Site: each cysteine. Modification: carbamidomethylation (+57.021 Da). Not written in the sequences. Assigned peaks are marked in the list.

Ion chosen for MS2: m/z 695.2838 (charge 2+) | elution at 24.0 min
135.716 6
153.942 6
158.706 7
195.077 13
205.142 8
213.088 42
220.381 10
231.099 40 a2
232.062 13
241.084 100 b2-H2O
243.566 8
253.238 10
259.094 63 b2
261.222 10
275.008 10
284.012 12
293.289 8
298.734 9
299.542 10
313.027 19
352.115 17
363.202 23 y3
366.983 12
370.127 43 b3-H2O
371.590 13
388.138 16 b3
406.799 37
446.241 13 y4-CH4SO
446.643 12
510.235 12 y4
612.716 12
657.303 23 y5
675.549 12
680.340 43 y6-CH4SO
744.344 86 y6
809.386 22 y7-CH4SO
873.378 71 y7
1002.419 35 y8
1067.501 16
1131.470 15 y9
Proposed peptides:
- EEEEESFM[Oxidation]TSR	99%
Mods: oxidation on M8 | Formula: C55H84N14O26S | Calculated mass: 1388.5402 Da | Mass error: +9.2 ppm | Explained intensity: 64% | Precursor neutral mass: 1388.553 Da

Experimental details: The biological source of the sample is Homo sapiens. Dissociation method: HCD.